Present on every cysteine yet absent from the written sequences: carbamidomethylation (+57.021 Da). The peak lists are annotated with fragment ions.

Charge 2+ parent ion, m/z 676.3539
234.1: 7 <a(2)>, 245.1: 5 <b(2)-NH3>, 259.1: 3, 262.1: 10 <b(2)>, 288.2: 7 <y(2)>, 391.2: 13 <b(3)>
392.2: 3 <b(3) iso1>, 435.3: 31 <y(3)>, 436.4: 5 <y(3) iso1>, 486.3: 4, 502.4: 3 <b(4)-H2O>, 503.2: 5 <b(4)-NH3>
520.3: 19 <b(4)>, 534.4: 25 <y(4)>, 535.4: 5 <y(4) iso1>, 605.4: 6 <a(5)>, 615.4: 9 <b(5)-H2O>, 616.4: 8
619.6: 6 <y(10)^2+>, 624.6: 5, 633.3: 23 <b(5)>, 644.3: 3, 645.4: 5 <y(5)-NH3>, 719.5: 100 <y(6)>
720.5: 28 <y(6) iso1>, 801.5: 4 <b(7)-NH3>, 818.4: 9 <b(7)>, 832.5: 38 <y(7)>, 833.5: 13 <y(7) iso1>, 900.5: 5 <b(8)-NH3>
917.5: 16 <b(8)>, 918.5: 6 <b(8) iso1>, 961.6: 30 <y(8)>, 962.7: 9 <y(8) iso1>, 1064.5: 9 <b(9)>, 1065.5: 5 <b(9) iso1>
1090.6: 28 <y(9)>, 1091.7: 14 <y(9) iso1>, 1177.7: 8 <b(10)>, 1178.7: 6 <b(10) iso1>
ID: NFEELGQVFLR
Match confidence: almost certain
Mods: none | Formula: C62H94N16O18 | Mass error: +0.0 ppm | Intensity explained: 96% | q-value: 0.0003 | From protein: Lipoprotein (mhp377, Q600S7) | Protein positions: 396-406 | Precursor neutral mass: 1350.693 Da | Residues the ladder does not order: G6-Q7

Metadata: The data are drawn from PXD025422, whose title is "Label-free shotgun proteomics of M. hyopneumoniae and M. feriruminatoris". Species in the dataset: Mesomycoplasma hyopneumoniae 232 and Mycoplasma feriruminatoris. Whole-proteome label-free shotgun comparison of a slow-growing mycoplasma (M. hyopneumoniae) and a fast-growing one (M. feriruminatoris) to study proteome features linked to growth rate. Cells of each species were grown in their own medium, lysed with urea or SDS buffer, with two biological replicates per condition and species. Recorded for this sample: strain: 232; material: cells; medium: Hayflick medium without glucose with 0.5% sodium pyruvate; time: 48 h growth. Peptides were produced with trypsin as the protease. For these measurements the instrument was LTQ Orbitrap Velos and fragmentation was done by CID. Fragments were measured at unit resolution, so match them within 0.5 m/z.